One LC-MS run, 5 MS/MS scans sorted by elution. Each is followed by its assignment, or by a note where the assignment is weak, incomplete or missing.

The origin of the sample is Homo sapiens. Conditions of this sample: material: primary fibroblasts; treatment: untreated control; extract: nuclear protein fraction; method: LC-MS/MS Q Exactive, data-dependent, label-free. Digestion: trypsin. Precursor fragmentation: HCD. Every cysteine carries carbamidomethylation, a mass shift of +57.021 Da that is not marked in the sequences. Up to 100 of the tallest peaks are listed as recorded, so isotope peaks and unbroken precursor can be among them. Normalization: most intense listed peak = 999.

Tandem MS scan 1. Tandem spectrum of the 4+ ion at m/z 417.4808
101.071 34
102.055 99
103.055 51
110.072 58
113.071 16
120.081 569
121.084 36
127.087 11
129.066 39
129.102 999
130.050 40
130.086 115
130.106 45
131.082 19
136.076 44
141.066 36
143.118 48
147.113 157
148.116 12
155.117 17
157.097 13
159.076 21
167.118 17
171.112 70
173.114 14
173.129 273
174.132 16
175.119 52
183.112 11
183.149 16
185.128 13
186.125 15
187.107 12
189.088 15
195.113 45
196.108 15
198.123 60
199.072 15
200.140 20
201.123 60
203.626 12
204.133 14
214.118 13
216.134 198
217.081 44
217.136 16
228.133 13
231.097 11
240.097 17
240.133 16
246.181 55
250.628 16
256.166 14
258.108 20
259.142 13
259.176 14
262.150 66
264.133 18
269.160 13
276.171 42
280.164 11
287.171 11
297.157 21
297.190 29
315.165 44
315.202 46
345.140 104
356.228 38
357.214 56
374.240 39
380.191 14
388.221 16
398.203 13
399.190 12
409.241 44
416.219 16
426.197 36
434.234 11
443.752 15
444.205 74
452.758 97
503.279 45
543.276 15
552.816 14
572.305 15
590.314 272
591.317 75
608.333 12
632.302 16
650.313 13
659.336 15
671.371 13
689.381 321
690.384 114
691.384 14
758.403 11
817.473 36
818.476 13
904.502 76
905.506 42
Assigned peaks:
147.11 → y1
246.18 → y2
374.24 → y3
503.28 → y4
590.31 → y5
689.38 → y6
817.47 → y7
409.24 → y7²⁺
904.50 → y8
452.76 → y8²⁺
552.82 → y10²⁺
276.17 → b2
434.23 → b4
650.31 → b6
129.10 → y1-H2O
130.09 → y1-NH3
356.23 → y3-H2O
357.21 → y3-NH3
572.31 → y5-H2O
671.37 → y6-H2O
443.75 → y8-H2O²⁺
608.33 → y11-H2O²⁺
259.14 → b2-NH3
632.30 → b6-H2O
269.16 → internal-KGT-H2O
287.17 → internal-KGT
297.19 → internal-SKV-H2O
315.20 → internal-SKV
345.14 → internal-SEQ
444.21 → internal-VSEQ
101.07 → Imm-Q
102.06 → Imm-E
120.08 → Imm-F
121.08 → Imm-F+i
130.11 → y1-H2O+i
148.12 → y1+i
591.32 → y5+i
690.38 → y6+i
691.38 → y6+2i
818.48 → y7+i
905.51 → y8+i
Potential peptides: {"FKGTESISKVSEQVK": "99%"}
Mods: none
Elemental formula: C73H123N19O25
Monoisotopic mass: 1665.8938 Da
Intensity explained: 67%
Organism: Homo sapiens

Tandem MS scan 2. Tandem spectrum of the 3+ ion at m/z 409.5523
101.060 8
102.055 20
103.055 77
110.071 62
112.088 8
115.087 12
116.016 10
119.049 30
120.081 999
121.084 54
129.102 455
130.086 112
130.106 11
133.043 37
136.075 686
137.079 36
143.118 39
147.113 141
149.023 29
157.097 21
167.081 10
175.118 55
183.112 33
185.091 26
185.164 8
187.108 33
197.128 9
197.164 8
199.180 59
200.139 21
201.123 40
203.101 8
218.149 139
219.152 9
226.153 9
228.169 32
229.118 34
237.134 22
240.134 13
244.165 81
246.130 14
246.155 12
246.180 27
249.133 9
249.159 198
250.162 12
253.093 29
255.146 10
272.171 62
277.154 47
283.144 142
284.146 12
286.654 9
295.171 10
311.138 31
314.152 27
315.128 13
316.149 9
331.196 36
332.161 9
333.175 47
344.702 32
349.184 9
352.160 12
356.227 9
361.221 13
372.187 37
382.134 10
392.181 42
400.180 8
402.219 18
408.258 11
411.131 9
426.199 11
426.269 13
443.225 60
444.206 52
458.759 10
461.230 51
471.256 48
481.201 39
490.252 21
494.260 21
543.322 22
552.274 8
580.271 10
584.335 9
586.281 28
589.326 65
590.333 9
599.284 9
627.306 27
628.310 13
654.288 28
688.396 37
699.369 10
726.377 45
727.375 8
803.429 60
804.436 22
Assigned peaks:
147.11 → y1
218.15 → y2
333.18 → y3
461.23 → y4
589.33 → y5
295.17 → y5²⁺
688.40 → y6
344.70 → y6²⁺
803.43 → y7
402.22 → y7²⁺
458.76 → y8²⁺
311.14 → b2
129.10 → y1-H2O
130.09 → y1-NH3
200.14 → y2-H2O
201.12 → y2-NH3
316.15 → y3-NH3
443.23 → y4-H2O
444.21 → y4-NH3
286.65 → y5-NH3²⁺
283.14 → a2
228.17 → internal-VK
229.12 → internal-LD
249.16 → internal-YL-CO
277.15 → internal-YL
315.13 → internal-QN(deam)A
356.23 → internal-VKQ
372.19 → internal-KQN(deam)
392.18 → internal-YLD
471.26 → internal-DVKQ
120.08 → Imm-F
136.08 → Imm-Y
121.08 → Imm-F+i
130.11 → y1-H2O+i
137.08 → Imm-Y+i
219.15 → y2+i
250.16 → internal-YL-CO+i
284.15 → a2+i
590.33 → y5+i
804.44 → y7+i
Potential peptides: {"FYLDVKQN(deam)AK": "98%"}
Mods: deamidation on N8
Elemental formula: C57H87N13O17
Monoisotopic mass: 1225.6343 Da
Intensity explained: 74%

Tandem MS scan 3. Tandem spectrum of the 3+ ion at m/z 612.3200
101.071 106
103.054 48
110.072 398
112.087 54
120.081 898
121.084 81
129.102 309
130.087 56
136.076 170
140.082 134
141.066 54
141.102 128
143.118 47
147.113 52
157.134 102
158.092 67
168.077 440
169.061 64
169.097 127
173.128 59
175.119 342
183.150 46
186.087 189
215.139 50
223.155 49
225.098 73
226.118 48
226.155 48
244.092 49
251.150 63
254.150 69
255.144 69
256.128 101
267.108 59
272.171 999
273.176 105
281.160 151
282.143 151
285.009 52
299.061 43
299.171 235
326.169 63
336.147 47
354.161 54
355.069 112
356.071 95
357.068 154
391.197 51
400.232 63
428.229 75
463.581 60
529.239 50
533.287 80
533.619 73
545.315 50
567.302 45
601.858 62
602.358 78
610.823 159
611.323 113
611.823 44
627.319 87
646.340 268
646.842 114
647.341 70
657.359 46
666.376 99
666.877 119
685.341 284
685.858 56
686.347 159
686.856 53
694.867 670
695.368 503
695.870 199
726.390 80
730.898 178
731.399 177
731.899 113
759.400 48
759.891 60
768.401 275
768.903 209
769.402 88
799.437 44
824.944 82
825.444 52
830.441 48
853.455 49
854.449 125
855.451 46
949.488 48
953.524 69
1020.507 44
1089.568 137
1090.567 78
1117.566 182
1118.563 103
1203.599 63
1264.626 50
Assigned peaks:
175.12 → y1
272.17 → y2
567.30 → y9²⁺
646.34 → y11²⁺
694.87 → y12²⁺
768.40 → y13²⁺
824.94 → y14²⁺
853.46 → y15²⁺
186.09 → b2
299.17 → b3
255.14 → y2-NH3
627.32 → y5-NH3
726.39 → y6-NH3
854.45 → y7-NH3
953.52 → y8-NH3
685.86 → y12-H2O²⁺
759.40 → y13-H2O²⁺
759.89 → y13-NH3²⁺
168.08 → b2-H2O
169.06 → b2-NH3
281.16 → b3-H2O
282.14 → b3-NH3
428.23 → b4-H2O
101.07 → a1
158.09 → a2
141.10 → internal-PA-CO
169.10 → internal-PA
256.13 → internal-PAS
391.20 → internal-YVQ
112.09 → Imm-R-NH3
120.08 → Imm-F
136.08 → Imm-Y
121.08 → Imm-F+i
273.18 → y2+i
646.84 → y11²⁺+i
647.34 → y11²⁺+2i
695.37 → y12²⁺+i
695.87 → y12²⁺+2i
768.90 → y13²⁺+i
769.40 → y13²⁺+2i
825.44 → y14²⁺+i
855.45 → y7-NH3+i
Potential peptides: {"QGIFPASYVQVSREPR picked at isotope +1": "90%"}
Mods: none
Elemental formula: C82H128N24O24
Monoisotopic mass: 1832.9533 Da
Intensity explained: 60%
Organism: Homo sapiens

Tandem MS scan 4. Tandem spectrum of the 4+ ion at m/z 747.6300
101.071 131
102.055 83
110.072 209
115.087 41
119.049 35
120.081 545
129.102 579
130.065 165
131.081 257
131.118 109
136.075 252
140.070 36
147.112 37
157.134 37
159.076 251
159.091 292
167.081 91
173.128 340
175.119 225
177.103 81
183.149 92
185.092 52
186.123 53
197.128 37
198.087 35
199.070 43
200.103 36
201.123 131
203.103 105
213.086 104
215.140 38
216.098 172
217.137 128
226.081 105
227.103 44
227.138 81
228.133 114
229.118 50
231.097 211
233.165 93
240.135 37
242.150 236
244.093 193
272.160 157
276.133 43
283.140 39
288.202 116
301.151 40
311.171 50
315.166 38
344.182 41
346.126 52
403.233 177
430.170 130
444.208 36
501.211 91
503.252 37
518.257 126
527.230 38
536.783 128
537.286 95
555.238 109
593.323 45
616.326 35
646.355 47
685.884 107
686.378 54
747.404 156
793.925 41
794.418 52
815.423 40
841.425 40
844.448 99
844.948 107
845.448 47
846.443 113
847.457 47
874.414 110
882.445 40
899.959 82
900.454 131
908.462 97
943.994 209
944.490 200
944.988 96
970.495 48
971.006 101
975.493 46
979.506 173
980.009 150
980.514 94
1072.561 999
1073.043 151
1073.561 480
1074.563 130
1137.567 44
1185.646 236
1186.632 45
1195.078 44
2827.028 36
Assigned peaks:
175.12 → y1
403.23 → y3
518.26 → y4
646.36 → y5
1072.56 → y9
536.78 → y9²⁺
1185.65 → y10
593.32 → y10²⁺
685.88 → y12²⁺
793.93 → y14²⁺
844.45 → y15²⁺
908.46 → y16²⁺
943.99 → y17²⁺
979.51 → y18²⁺
159.08 → b2
272.16 → b3
315.17 → y5-NH3²⁺
899.96 → y16-NH3²⁺
970.50 → y18-H2O²⁺
971.01 → y18-NH3²⁺
131.08 → a2
283.14 → internal-AQT-H2O
301.15 → internal-AQT
444.21 → internal-QSIN(deam)
101.07 → Imm-Q
102.06 → Imm-E
159.09 → Imm-W
537.29 → y9²⁺+i
844.95 → y15²⁺+i
845.45 → y15²⁺+2i
900.45 → y16-NH3²⁺+i
944.49 → y17²⁺+i
944.99 → y17²⁺+2i
980.01 → y18²⁺+i
980.51 → y18²⁺+2i
1073.56 → y9+i
1074.56 → y9+2i
Potential peptides: {"SALQSIN(deam)EWAAQTTDGKLPEVTKDVER": "85%", "SALQ(deam)SINEWAAQTTDGKLPEVTKDVER": "5%", "SALQSINEWAAQTTDGKLPEVTKDVER picked at isotope +1": "5%"}
Mods: deamidation on N7
Elemental formula: C128H207N35O47
Monoisotopic mass: 2986.4884 Da
Intensity explained: 47%
Organism: Homo sapiens

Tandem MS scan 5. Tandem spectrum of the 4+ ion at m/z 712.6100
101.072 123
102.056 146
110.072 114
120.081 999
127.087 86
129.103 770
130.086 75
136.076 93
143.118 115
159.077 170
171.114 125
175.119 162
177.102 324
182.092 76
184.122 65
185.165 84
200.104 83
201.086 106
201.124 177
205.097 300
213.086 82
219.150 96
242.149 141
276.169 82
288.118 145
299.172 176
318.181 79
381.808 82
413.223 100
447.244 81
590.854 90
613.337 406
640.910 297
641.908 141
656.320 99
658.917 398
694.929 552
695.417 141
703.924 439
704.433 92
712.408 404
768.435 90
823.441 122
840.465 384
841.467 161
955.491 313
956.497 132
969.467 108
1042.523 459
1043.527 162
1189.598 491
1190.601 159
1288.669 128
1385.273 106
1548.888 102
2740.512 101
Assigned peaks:
175.12 → y1
276.17 → y2
413.22 → y3
613.34 → y5
840.47 → y8
955.49 → y9
1042.52 → y10
1189.60 → y11
1288.67 → y12
205.10 → b2
318.18 → b3
823.44 → y8-NH3
177.10 → a2
143.12 → internal-AV-CO
159.08 → internal-SA
171.11 → internal-AV
200.10 → internal-QA
201.09 → internal-AE
201.12 → internal-IS
288.12 → internal-SAE
299.17 → internal-VQA
101.07 → Imm-Q
102.06 → Imm-E
110.07 → Imm-H
120.08 → Imm-F
841.47 → y8+i
956.50 → y9+i
1043.53 → y10+i
1190.60 → y11+i
Potential peptides: {"GFLQ(deam)EGDLISAEVQAVFSDGAVSLHTR": "40%", "GFLQEGDLISAEVQ(deam)AVFSDGAVSLHTR": "35%", "GFLQEGDLISAEVQAVFSDGAVSLHTR picked at isotope +1": "10%"}
Organism: Homo sapiens